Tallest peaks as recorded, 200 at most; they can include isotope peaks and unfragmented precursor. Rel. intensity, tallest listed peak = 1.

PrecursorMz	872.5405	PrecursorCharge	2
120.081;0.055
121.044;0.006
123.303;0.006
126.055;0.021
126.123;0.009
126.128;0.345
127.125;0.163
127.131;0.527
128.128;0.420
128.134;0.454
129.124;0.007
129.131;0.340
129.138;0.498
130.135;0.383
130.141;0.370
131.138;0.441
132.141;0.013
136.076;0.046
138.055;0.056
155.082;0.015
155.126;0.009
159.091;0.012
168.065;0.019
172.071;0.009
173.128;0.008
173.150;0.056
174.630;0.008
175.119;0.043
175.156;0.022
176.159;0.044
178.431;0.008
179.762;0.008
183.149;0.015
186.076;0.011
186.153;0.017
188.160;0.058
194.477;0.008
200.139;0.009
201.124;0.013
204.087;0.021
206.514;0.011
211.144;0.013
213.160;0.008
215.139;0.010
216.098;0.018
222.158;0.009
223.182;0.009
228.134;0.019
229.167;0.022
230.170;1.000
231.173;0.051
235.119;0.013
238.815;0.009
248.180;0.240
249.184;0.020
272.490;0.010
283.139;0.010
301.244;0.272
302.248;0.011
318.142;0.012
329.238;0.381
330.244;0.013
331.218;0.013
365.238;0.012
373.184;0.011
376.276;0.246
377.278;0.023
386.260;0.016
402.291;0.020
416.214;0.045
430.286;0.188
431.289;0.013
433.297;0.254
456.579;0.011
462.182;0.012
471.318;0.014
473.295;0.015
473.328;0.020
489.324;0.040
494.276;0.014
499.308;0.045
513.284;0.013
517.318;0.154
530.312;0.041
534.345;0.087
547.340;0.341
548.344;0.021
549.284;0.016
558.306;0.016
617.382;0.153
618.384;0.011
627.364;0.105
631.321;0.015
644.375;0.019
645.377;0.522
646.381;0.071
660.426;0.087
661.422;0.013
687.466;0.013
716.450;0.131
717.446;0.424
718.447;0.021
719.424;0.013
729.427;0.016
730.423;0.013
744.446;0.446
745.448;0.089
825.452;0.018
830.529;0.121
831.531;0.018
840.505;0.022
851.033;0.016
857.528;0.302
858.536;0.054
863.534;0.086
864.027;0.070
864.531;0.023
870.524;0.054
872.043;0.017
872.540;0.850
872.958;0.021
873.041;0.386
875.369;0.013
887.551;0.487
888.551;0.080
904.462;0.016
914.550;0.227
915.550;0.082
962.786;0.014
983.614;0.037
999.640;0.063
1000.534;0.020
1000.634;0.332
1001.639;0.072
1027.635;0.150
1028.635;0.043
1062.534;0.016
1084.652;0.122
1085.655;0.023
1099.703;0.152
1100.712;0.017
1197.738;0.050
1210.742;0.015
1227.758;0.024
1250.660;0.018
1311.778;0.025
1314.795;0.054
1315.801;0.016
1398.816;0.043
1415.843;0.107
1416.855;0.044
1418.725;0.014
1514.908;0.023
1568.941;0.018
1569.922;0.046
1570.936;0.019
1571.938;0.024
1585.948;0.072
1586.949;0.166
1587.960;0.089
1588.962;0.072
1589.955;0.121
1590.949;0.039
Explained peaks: [(376.28, "y(1) +K(tmt)"), (433.30, "y(2) +G"), (547.34, "y(3) +N"), (660.43, "y(4) +I"), (717.45, "y(5) +G"), (830.53, "y(6) +L"), (887.55, "y(7) +G"), (1000.63, "y(8) +L"), (1099.70, "y(9) +V"), (1227.76, "y(10) +Q"), (1314.80, "y(11) +S"), (1415.84, "y(12) +T"), (329.24, "b(1) +(tmt)-V"), (430.29, "b(2) +T"), (517.32, "b(3) +S"), (645.38, "b(4) +Q"), (744.45, "b(5) +V"), (857.53, "b(6) +L"), (914.55, "b(7) +G"), (1027.64, "b(8) +L"), (1084.65, "b(9) +G"), (1197.74, "b(10) +I"), (1311.78, "b(11) +N"), (530.31, "y(3)-NH3"), (870.52, "y(7)-NH3"), (983.61, "y(8)-NH3"), (1210.74, "y(10)-NH3"), (1398.82, "y(12)-NH3"), (499.31, "b(3)-H2O"), (627.36, "b(4)-H2O"), (840.51, "b(6)-NH3"), (301.24, "a(1)"), (402.29, "a(2)"), (489.32, "a(3)"), (617.38, "a(4)"), (716.45, "a(5)"), (999.64, "a(8)"), (863.53, "prec-H2O++"), (872.54, "prec++"), (172.07, "int NG"), (200.14, "int QV-CO"), (213.16, "int VL"), (216.10, "int SQ"), (228.13, "int QV"), (416.21, "int TSQV"), (230.17, "intact tag"), (126.12, "reporter"), (126.13, "reporter"), (127.13, "reporter"), (127.13, "reporter"), (128.13, "reporter"), (128.13, "reporter"), (129.12, "reporter"), (129.13, "reporter"), (129.14, "reporter"), (130.14, "reporter"), (130.14, "reporter"), (131.14, "reporter"), (132.14, "reporter 13C"), (231.17, "intact tag 13C"), (302.25, "a(1) 13C"), (330.24, "b(1) 13C"), (377.28, "y(1) 13C"), (431.29, "b(2) 13C"), (548.34, "y(3) 13C"), (618.38, "a(4) 13C"), (646.38, "b(4) 13C"), (718.45, "y(5) 13C"), (745.45, "b(5) 13C"), (831.53, "y(6) 13C"), (858.54, "b(6) 13C"), (873.04, "prec++ 13C"), (888.55, "y(7) 13C"), (915.55, "b(7) 13C"), (1001.64, "y(8) 13C"), (1028.64, "b(8) 13C"), (1085.66, "b(9) 13C"), (1100.71, "y(9) 13C"), (1315.80, "y(11) 13C"), (1416.86, "y(12) 13C")]
Possible peptides:
* (tmt)-VTSQVLGLGINGK(tmt) (0.99)
Elemental formula: C72[13C]8H140N18[15N]2O22
Calculated monoisotopic mass: 1743.0660 Da
Precursor error: +0.2 ppm
Share of listed intensity explained: 85%
Cleavages seen: 12 of 12
From protein: MAP kinase-activated protein kinase 2 (MAPKAPK2, P49137)
Protein positions: 65-77
Species: Homo sapiens
Measured neutral mass: 1743.066 Da
Order not shown by the fragments: none

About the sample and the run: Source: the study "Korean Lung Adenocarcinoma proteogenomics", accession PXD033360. Species sampled: Homo sapiens. The sample: material: lung tissue; clinical group: never-smoker lung adenocarcinoma without EGFR or ALK alteration; extract: tryptic peptides, high-pH reversed-phase fraction, global proteome; fraction: 23. Proteins were cut into peptides with trypsin. The mass spectrometer used was Q Exactive, with HCD as the fragmentation method.